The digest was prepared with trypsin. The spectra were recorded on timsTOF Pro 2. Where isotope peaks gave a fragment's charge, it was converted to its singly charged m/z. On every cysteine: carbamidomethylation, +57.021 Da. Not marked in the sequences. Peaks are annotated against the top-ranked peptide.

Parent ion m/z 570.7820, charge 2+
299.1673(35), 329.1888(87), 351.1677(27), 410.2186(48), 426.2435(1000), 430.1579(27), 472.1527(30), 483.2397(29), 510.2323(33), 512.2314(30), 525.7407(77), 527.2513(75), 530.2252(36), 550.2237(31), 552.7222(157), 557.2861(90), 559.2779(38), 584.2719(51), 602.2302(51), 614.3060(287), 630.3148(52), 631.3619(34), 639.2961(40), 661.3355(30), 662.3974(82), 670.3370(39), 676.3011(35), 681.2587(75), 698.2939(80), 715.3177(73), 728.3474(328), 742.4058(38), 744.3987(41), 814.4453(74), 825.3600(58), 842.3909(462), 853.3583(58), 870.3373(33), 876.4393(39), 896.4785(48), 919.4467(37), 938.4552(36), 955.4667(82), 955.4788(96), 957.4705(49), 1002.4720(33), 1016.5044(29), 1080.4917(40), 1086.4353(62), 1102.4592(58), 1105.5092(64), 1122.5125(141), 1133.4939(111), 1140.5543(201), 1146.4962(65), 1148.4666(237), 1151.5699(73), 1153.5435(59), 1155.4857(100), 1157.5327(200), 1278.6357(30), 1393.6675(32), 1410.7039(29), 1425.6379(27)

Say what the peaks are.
[(299.1673, "b3"), (329.1888, "y3"), (426.2435, "y4"), (510.2323, "b5-NH3"), (527.2513, "b5"), (557.2861, "y5"), (584.2719, "b6"), (614.3060, "y6"), (698.2939, "b7-NH3"), (715.3177, "b7"), (728.3474, "y7"), (825.3600, "y8-NH3"), (842.3909, "y8"), (938.4552, "y9-NH3"), (955.4788, "y9"), (1140.5543, "parent")]

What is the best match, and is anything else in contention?
ANINNGMPPGR - 0.99